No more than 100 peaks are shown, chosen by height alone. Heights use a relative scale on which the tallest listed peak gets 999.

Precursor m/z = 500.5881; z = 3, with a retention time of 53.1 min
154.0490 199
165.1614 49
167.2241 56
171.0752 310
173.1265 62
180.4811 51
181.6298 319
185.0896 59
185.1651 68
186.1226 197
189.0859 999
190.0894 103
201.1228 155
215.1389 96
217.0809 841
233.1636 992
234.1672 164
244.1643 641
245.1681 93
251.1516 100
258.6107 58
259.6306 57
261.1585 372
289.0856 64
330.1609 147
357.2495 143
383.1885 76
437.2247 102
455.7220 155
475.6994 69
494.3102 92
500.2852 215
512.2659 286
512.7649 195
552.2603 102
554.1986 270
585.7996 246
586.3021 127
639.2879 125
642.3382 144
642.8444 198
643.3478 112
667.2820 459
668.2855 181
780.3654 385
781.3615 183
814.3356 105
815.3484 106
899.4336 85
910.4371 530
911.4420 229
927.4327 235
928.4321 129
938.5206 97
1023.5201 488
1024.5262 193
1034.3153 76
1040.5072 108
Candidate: SELFLDDWHIPK, firm
Theoretical neutral mass: 1498.7456 Da; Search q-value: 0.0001; Protein match: Chromatin structure-remodeling complex subunit RSC4 (RSC4, Q02206); Protein's organism: Saccharomyces cerevisiae
Labelled peaks:
* 189.09 = a2
* 190.09 = a2 isotope
* 217.08 = b2
* 233.16 = int. LF-CO
* 234.17 = int. LF-CO isotope
* 244.16 = y2
* 245.17 = y2 isotope
* 261.16 = int. LF
* 330.16 = b3
* 357.25 = y3
* 437.22 = int. WHI
* 455.72 = y7(2+)
* 494.31 = y4
* 512.27 = y8(2+)
* 512.76 = y8(2+) isotope
* 554.20 = int. DDWH
* 585.80 = y9(2+)
* 586.30 = y9(2+) isotope
* 642.34 = y10(2+)
* 642.84 = y10(2+) isotope
* 643.35 = y10(2+) 2nd isotope
* 910.44 = y7
* 911.44 = y7 isotope
* 1023.52 = y8
* 1024.53 = y8 isotope

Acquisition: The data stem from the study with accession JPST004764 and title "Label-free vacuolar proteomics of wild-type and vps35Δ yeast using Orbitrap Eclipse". The sample was taken from Saccharomyces cerevisiae. Experimental condition: strain: BY4741; material: isolated vacuoles; genotype: vps35 deletion; time: stationary phase. Protein cleavage by trypsin. Note that the data were acquired on Orbitrap Eclipse with HCD fragmentation.